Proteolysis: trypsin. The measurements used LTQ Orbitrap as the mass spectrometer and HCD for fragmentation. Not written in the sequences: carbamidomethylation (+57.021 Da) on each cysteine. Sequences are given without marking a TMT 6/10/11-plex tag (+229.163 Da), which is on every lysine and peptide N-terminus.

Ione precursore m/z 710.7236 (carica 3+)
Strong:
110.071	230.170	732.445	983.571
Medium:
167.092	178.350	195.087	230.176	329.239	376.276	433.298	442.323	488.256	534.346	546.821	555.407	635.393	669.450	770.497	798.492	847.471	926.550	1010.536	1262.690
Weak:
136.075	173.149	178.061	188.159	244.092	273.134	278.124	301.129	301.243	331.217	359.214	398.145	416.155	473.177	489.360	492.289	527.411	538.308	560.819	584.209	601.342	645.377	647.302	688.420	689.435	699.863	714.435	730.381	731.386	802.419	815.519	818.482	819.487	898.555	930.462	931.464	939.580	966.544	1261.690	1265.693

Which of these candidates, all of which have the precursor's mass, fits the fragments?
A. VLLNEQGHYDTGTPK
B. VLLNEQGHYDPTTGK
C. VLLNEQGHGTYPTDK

Answer: B

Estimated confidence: near certain, 99%
Ion assignments: 732.45 y5 | 110.07 imm. H | 983.57 b7 | 230.17 whole tag | 442.32 b2 | 669.45 b4 | 926.55 b6 | 798.49 b5 | 555.41 b3 | 534.35 y3 | 433.30 y2 | 167.09 int. GH-CO | 376.28 y1 | 329.24 b1 | 635.39 y4 | 847.47 y6 | 770.50 a5 | 195.09 int. GH | 1010.54 y7 | 898.56 a6 | 699.86 b10++ | 416.16 int. HYD | 301.24 a1 | 966.54 b7-NH3 | 301.13 int. HY | 714.44 y5-H2O | 473.18 int. GHYD | 1265.69 b9-H2O | 560.82 b8++ | 136.08 imm. Y | 273.13 int. HY-CO | 244.09 int. NE | 527.41 a3